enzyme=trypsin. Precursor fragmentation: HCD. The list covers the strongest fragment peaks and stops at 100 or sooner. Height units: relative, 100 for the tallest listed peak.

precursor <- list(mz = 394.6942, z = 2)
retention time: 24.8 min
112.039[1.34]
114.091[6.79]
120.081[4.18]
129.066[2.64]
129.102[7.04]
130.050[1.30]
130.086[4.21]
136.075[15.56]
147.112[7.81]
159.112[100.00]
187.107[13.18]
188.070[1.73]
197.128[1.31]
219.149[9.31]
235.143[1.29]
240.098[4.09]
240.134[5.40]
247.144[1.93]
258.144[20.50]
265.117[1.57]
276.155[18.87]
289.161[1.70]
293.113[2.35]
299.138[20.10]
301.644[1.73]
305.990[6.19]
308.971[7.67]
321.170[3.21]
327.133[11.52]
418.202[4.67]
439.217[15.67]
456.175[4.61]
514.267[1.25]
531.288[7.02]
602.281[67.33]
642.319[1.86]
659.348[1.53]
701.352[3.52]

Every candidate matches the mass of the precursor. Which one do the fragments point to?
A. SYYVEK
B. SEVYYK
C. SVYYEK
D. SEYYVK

C
Match counts for b and y ions: 3 for A, 2 for B, 7 for C and 2 for D.

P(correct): 99%
What each peak is: y1-H2O = 129.102; y1-NH3 = 130.086; Imm-Y = 136.075; y1 = 147.112; a2 = 159.112; b2 = 187.107; y2-H2O = 258.144; internal YE-CO = 265.117; y2 = 276.155; internal YE = 293.113; internal YY-CO = 299.138; y4²⁺ = 301.644; internal YY = 327.133; y3 = 439.217; internal YYE = 456.175; y4 = 602.281; y5 = 701.352